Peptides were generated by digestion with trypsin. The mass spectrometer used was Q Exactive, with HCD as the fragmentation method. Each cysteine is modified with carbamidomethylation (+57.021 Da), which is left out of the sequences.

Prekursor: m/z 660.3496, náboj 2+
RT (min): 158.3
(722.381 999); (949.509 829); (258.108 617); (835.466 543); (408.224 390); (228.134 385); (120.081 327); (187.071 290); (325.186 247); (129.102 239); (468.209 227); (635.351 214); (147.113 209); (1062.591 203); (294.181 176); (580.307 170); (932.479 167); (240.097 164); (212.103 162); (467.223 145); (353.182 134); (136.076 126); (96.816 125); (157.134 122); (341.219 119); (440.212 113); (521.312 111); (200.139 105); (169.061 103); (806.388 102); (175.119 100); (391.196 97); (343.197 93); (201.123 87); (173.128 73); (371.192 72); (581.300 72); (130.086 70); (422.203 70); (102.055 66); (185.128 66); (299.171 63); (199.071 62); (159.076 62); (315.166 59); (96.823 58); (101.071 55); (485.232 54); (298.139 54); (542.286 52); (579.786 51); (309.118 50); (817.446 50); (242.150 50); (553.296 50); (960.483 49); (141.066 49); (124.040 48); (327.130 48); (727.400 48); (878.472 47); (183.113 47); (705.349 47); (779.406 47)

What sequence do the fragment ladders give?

The precursor has m/z 660.3496 and charge 2+, which gives a neutral mass of 1318.685 Da.

y series read C-terminus first; origin at water plus a proton (19.018):
y1 147.113: +128.095 = K
y2 294.181: +147.068 = F
y3 408.224: +114.043 = N
y4 521.312: +113.088 = L/I
y5 635.351: +114.039 = N
y6 722.381: +87.030 = S
y7 835.466: +113.085 = L/I
y8 949.509: +114.043 = N
y9 1062.591: +113.082 = L/I
Final y -> MH+: 257.10 = a gap that fits A + W, or C(+57.02) + P, or E + Q (order open)

b series, read from the N-terminus, starting from a proton (1.007):
b ion 187.071: +186.064 = a gap that fits W, or A + D, or E + G (order open)
b ion 258.108: +71.037 = A
b ion 371.192: +113.084 = L/I
b ion 485.232: +114.040 = N

Reading, N- to C-terminus: [gap 186.064]ALNLSNLNFK (unresolved stretches are given as masses). L is written for L/I.

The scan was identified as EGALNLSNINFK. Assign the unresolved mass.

- EG: calculated 186.064, observed 186.064
Whole peptide: calculated 1318.688 Da, measured 1318.685.

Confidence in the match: very strong, 99%
Annotated peaks: y1 (147.113) | y2 (294.181) | y3 (408.224) | y4 (521.312) | y5 (635.351) | y6 (722.381) | y7 (835.466) | y8 (949.509) | y9 (1062.591) | b2 (187.071) | b3 (258.108) | b4 (371.192) | b5 (485.232) | y1-H2O (129.102) | y1-NH3 (130.086) | y3-NH3 (391.196) | y6-NH3 (705.349) | y8-NH3 (932.479) | b2-H2O (169.061) | b3-H2O (240.097) | b4-H2O (353.182) | b5-H2O (467.223) | b5-NH3 (468.209) | b6-H2O (580.307) | a1 (102.055) | a2 (159.076) | a4 (343.197) | internal AL-CO (157.134) | internal LS-CO (173.128) | internal LS-H2O (183.113) | internal AL (185.128) | internal LN-CO (200.139) | internal LS (201.123) | internal LN (228.134) | internal GAL (242.150) | internal ALN (299.171) | internal NLS (315.166) | internal LNL (341.219) | imm(F) (120.081)